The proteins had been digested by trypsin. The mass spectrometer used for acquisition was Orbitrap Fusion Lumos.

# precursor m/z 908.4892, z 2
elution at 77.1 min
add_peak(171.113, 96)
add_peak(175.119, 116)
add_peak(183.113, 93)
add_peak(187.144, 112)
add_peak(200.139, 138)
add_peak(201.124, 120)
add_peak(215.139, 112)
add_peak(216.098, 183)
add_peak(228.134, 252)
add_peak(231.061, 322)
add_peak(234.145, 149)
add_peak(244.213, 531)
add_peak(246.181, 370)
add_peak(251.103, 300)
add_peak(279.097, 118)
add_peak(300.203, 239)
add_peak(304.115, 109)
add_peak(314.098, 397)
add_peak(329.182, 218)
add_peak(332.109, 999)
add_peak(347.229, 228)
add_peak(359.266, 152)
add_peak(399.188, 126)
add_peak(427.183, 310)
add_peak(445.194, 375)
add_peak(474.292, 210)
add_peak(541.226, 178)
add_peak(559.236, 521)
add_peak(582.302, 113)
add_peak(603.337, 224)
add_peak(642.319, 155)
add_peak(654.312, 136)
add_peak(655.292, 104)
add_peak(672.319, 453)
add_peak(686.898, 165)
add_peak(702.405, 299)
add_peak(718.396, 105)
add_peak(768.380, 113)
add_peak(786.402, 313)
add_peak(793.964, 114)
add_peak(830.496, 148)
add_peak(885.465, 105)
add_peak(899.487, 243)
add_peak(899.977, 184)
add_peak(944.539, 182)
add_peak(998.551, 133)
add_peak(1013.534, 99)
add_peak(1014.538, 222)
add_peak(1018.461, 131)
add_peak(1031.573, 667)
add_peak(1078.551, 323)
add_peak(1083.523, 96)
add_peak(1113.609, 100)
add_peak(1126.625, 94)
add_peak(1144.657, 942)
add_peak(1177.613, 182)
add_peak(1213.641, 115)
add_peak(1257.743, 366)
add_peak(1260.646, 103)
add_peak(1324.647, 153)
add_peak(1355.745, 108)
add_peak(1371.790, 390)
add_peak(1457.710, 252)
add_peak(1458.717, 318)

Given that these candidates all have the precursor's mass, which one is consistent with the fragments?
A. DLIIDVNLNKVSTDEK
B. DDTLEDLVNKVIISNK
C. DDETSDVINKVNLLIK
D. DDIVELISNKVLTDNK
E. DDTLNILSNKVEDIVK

Chosen: E (DDTLNILSNKVEDIVK). A count of matched b and y ions gives 0 for A, 4 for B, 1 for C, 2 for D and 18 for E.

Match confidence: 99%
Fragment matches:
ion	m/z
internal LS-H2O	183.11
internal TL-CO	187.14
internal LN-CO	200.14
internal LS	201.12
internal TL	215.14
internal LN	228.13
b2	231.06
y2	246.18
a3	304.12
b3-H2O	314.10
internal TLN	329.18
b3	332.11
y3	359.27
b4-H2O	427.18
b4	445.19
y4	474.29
b5-H2O	541.23
b5	559.24
y5	603.34
b6-H2O	654.31
b6-NH3	655.29
b6	672.32
y6	702.41
b7-NH3	768.38
y7	830.50
prec-H2O 2+	899.49
prec-NH3 2+	899.98
y8	944.54
y9-NH3	1014.54
y9	1031.57
y10	1144.66
b11	1213.64
y11	1257.74
y12	1371.79
b13	1457.71
b13 isotope	1458.72
Likely interfering peptide: DYSQM(+15.99)VNM(+15.99)VEEILSK, charge 2, m/z 909.42; its peaks: y2 234.15, b2 279.10, y3 347.23, y6 718.40, y9 1078.55, y10 1177.61, y11 1324.65